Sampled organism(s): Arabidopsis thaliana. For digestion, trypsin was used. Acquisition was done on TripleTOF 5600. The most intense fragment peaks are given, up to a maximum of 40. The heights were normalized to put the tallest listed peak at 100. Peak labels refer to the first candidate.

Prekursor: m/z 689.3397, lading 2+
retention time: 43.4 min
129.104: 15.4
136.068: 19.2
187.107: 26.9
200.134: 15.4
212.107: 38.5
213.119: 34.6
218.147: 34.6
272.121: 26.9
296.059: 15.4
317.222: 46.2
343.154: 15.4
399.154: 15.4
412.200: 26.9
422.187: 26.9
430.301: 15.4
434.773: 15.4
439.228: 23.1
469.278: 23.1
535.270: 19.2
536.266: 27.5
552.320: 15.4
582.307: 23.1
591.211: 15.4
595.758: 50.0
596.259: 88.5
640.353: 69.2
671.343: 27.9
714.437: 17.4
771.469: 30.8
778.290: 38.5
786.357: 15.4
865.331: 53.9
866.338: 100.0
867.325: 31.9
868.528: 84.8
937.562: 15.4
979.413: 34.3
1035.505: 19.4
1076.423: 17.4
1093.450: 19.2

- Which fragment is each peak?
  y2 (218.147), y3 (317.222), y4 (430.301), y7 (714.437), y8 (771.469), y9 (868.528), y9 2+ (434.773), y10 (1035.505), b3 (272.121), y10-H3PO4 (937.562), y10-H3PO4 2+ (469.278), a2 (187.107), prec-H3PO4 2+ (640.353), internal-PGGNL (439.228)

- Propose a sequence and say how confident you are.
  DVGAS(ph)PGGNLIVAK 0.99

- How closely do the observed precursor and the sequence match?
  Using the theoretical m/z of 689.3423, one obtains an error of -3.8 ppm.